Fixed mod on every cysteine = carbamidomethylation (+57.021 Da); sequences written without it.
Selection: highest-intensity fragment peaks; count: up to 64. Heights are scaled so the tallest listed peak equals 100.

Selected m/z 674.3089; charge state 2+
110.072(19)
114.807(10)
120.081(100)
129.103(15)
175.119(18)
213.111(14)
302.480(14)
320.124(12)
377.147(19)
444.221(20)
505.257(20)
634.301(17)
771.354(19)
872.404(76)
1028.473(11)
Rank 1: DGFGVTHEAAGMR (very high, 99%)
PTMs: none | Calculated monoisotopic mass: 1346.6037 Da | Share of listed intensity explained: 78% | Bond coverage: 7 of 12
Peaks accounted for: 110.072 [immonium H], 120.081 [immonium F], 175.119 [y1], 320.124 [b3], 377.147 [b4], 505.257 [y5], 634.301 [y6], 771.354 [y7], 872.404 [y8]

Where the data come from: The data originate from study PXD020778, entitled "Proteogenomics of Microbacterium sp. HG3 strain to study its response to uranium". Derived from Microbacterium sp. Experimental condition: strain: HG3. Proteolysis was carried out with trypsin. Measurements were performed with Q Exactive HF as the instrument.